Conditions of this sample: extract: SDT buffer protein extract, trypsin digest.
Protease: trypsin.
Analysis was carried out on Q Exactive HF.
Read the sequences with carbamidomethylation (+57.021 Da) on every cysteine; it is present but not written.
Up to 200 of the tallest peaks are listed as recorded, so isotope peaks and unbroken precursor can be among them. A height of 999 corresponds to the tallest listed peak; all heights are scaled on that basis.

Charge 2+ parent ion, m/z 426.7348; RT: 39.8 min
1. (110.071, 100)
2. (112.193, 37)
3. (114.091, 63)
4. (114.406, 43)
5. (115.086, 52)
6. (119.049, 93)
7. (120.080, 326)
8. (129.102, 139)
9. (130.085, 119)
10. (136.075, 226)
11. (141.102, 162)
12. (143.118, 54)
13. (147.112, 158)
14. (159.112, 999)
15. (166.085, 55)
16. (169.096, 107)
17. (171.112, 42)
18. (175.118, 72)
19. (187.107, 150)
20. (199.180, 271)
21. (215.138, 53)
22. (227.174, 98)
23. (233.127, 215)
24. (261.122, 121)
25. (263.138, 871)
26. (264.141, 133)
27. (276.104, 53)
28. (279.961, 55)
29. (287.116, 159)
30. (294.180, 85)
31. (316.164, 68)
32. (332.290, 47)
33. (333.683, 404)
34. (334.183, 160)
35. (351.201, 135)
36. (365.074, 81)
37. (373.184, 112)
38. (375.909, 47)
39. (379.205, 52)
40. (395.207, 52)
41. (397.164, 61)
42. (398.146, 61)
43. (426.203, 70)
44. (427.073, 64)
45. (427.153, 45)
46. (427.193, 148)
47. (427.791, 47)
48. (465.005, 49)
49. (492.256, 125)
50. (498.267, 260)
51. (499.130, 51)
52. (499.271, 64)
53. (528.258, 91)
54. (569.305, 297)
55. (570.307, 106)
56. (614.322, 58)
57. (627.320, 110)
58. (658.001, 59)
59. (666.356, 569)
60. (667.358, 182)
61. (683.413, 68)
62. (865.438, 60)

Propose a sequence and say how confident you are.
* SVPAFGFK, 99%

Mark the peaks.
120.080: imm. F; 129.102: y1-H2O; 130.085: y1-NH3; 147.112: y1; 159.112: a2; 169.096: b2-H2O; 187.107: b2; 294.180: y2; 316.164: int PAF; 333.683: y6²⁺; 334.183: y6²⁺ M+1; 351.201: y3; 373.184: int PAFG; 498.267: y4; 499.271: y4 M+1; 569.305: y5; 570.307: y5 M+1; 666.356: y6; 667.358: y6 M+1

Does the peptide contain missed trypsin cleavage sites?
Missed sites: 0.